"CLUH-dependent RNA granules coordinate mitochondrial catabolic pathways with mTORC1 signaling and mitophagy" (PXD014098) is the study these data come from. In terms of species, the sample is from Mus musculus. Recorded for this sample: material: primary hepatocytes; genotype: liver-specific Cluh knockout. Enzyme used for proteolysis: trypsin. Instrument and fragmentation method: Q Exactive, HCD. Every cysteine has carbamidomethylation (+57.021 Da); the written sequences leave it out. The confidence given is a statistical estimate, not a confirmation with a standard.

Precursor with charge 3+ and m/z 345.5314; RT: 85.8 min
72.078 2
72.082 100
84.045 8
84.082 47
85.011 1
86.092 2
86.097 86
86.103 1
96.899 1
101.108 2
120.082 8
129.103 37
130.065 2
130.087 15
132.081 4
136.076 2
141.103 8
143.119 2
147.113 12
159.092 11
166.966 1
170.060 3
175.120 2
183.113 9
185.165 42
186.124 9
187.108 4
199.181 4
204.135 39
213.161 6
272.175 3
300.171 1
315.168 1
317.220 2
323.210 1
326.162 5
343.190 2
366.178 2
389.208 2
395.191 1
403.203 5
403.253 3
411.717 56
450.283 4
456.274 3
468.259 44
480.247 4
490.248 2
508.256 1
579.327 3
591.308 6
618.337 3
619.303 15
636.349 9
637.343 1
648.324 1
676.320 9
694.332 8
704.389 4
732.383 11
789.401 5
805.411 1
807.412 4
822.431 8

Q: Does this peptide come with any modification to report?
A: None to report.

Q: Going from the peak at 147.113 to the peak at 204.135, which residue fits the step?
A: The peaks are 57.022 apart, matching glycine (G) with residue mass 57.021.

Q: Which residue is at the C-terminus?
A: The residue is lysine (K).

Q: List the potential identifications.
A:
- VLWRFEGK	very strong, 99%

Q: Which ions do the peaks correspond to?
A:
  147.113 y1 +K
  204.135 y2 +G
  480.247 y4 +FE
  636.349 y5 +R
  822.431 y6 +W
  411.717 y6++
  468.259 y7++ +L
  213.161 b2 +VL
  129.103 y1-H2O
  130.087 y1-NH3
  186.124 y2-H2O
  187.108 y2-NH3
  315.168 y3-H2O
  618.337 y5-H2O
  403.203 y6-NH3++
  185.165 a2
  272.175 internal LW-CO
  300.171 internal LW
  343.190 internal WR
  456.274 internal LWR
  619.303 internal WRFE
  72.082 Imm-V
  84.045 Imm-E-H2O
  84.082 Imm-K-NH3
  86.097 Imm-L/I
  101.108 Imm-K
  120.082 Imm-F
  159.092 Imm-W

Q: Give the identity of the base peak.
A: Ion Imm-V is the peak at m/z 72.082: the immonium ion of valine.

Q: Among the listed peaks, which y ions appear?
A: y1, y2, y4, y5, y6 and y7.